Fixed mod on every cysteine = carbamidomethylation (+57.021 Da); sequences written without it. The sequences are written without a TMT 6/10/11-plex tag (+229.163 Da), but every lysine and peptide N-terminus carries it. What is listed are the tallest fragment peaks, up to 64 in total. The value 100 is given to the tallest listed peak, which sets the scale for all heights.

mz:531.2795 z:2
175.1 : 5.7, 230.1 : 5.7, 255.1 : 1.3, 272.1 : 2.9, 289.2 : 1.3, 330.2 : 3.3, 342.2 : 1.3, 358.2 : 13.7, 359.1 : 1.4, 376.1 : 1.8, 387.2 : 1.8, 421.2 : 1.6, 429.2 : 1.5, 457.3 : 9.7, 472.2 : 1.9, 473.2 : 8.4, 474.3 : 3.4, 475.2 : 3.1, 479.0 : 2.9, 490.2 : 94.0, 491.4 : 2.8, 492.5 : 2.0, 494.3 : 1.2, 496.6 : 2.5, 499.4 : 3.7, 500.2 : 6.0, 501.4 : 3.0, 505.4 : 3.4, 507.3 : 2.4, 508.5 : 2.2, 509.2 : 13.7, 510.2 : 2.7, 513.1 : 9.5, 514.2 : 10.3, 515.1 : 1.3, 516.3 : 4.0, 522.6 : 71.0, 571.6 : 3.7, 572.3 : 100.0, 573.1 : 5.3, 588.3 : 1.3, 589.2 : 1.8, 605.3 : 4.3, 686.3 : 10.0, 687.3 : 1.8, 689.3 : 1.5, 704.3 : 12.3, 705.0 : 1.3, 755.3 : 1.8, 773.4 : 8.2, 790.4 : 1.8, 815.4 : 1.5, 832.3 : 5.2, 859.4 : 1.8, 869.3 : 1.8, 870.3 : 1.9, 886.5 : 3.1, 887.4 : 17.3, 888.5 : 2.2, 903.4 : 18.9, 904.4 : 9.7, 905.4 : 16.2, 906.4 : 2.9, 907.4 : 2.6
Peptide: QVDNSNR (0.99)
Modified residues: only the fixed ones
Formula: C39[13C]4H73N14[15N]O16
Matched intensity: 68%
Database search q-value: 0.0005
Measured neutral mass: 1060.544 Da
Cleavage: one end was not made by the enzyme
Residues whose order the peaks leave open: N4-S5
Marked peaks: b3 at 572.3, y4 at 490.2, parent-H2O²⁺ at 522.6, b6 at 887.4, b1 at 358.2, y6 at 704.3, b4 or y6-H2O at 686.3, b2 at 457.3, y4-NH3 at 473.2, b5 at 773.4, y1 at 175.1, b3+i at 573.1, y5 at 605.3, y4-NH3+i at 474.3, a1 at 330.2, y2-NH3 at 272.1, y4+i at 491.4, b6+i at 888.5

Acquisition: Biological source: Rattus norvegicus. Sample details: strain: Han Wistar (RjHan:WI); time: 12 weeks on diet; diet: CDAA and CSAA animals mixed in one TMT plex. Proteins were digested with trypsin. Instrument: Orbitrap Fusion Lumos, CID. Fragment masses are of low resolution, good to about 0.5 m/z.